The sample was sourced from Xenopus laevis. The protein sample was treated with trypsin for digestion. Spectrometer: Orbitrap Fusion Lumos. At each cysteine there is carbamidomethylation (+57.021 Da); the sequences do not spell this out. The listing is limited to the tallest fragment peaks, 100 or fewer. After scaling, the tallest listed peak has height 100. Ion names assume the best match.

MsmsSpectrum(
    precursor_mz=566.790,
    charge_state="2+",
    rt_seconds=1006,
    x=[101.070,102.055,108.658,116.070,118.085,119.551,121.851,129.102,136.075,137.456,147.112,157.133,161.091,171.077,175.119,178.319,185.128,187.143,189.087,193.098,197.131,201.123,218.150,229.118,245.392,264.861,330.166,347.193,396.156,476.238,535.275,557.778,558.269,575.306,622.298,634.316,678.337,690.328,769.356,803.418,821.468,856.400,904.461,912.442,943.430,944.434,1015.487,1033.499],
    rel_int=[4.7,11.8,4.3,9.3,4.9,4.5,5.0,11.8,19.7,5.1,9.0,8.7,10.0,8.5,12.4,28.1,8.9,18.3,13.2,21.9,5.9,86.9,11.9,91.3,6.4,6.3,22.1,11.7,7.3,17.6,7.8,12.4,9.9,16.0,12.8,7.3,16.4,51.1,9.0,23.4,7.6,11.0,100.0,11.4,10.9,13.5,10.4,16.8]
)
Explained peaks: Imm-E = 102.055, y1-H2O = 129.102, y1 = 147.112, a2 = 201.123, y2 = 218.150, b2 = 229.118, b3 = 330.166, y3 = 347.193, y4 = 476.238, precursor-H2O 2+ = 557.778, b5 = 558.269, y5 = 575.306, y6 = 690.328, y7 = 803.418, y8 = 904.461, y9-H2O = 1015.487, y9 = 1033.499
Leading candidate: VETIDVEEAK (99%)
Mods: none | Theoretical neutral mass: 1131.5659 Da | Share of listed intensity explained: 62% | Backbone bonds with an ion: 9 of 9 | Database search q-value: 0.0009 | Precursor neutral mass: 1131.565 Da | Order not shown by the fragments: none